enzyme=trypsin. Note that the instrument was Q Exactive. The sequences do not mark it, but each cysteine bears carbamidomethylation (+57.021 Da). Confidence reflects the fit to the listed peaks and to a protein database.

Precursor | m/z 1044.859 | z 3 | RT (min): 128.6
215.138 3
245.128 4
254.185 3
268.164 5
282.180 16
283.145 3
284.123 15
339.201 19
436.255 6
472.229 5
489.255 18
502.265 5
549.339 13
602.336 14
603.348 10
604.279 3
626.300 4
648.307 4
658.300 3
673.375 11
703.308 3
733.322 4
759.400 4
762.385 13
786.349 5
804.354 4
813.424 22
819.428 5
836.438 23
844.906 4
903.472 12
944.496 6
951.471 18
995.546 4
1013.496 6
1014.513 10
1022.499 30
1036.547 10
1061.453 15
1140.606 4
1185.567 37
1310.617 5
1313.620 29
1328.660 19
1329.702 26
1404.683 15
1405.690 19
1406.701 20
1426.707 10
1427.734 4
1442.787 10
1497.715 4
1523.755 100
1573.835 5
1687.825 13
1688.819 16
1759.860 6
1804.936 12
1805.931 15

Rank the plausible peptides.
FYSAYATGAEPGLPALPIQYADYALWQR - 99%

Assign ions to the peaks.
489.255 -> y3, 245.128 -> y3^2, 602.336 -> y4, 673.375 -> y5, 836.438 -> y6, 951.471 -> y7, 1022.499 -> y8, 1185.567 -> y9, 1313.620 -> y10, 1426.707 -> y11, 1523.755 -> y12, 762.385 -> y12^2, 1804.936 -> y15, 1036.547 -> y18^2, 703.308 -> b6, 804.354 -> b7, 1061.453 -> b10, 472.229 -> y3-NH3, 648.307 -> y10-H2O^2, 786.349 -> b7-H2O, 1310.617 -> b13-H2O, 1688.819 -> b17-H2O, 283.145 -> a2, 268.164 -> internal-PGL, 282.180 -> internal-LPA, 284.123 -> internal-EPG, 339.201 -> internal-PIQ, 436.255 -> internal-PGLPA, 502.265 -> internal-PIQY, 549.339 -> internal-PGLPAL, 1805.931 -> y15+i

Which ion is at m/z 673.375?
The ion at m/z 673.375 is y5, corresponding to the last 5 residues (ALWQR), charge 1+.

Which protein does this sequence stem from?
Probable non-ribosomal peptide synthetase (PA2402, Q9I179), residues 201 to 228.